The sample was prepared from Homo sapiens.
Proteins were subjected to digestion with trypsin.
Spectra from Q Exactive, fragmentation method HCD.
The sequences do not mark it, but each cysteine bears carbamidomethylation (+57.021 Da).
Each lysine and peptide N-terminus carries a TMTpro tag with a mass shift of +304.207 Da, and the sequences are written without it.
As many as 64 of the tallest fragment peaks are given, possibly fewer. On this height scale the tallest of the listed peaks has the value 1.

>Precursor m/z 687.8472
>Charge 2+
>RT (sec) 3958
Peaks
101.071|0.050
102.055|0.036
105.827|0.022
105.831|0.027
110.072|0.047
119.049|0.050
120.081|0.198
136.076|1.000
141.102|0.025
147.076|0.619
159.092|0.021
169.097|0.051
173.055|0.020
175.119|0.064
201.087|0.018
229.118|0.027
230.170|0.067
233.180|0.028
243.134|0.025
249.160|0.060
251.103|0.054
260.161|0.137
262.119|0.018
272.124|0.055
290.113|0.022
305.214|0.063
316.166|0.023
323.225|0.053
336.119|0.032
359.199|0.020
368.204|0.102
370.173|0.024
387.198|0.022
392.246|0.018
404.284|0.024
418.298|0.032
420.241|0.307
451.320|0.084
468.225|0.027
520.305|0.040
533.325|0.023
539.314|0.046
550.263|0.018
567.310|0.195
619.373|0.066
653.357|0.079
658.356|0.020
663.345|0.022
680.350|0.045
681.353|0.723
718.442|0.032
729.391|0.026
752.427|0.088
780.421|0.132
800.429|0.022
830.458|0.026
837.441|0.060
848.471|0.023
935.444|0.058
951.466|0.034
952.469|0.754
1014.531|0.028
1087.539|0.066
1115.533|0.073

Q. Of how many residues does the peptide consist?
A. Residues: 9.

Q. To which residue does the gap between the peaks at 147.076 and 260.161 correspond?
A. The residue matching the gap of 113.085 is leucine or isoleucine (L/I), residue mass 113.084.

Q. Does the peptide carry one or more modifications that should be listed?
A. Nope.

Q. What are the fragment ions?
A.
y1 +Q	147.076
y2 +I	260.161
b1 +D	420.241
b2 +F	567.310
b3 +N	681.353
b4 +V	780.421
b5 +G	837.441
b6 +D	952.469
b7 +Y	1115.533
y2-17	243.134
b3-18	663.345
b6-17	935.444
a1	392.246
a2	539.314
a3	653.357
a4	752.427
a7	1087.539
internal GD	173.055
internal FN	262.119
internal VGD	272.124
internal GDY	336.119
imm. Q	101.071
imm. F	120.081
imm. Y	136.076
intact tag	305.214

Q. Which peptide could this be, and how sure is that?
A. DFNVGDYIQ
Match probability: 99%

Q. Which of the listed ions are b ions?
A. b1, b2, b3, b4, b5, b6 and b7.

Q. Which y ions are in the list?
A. y1 and y2.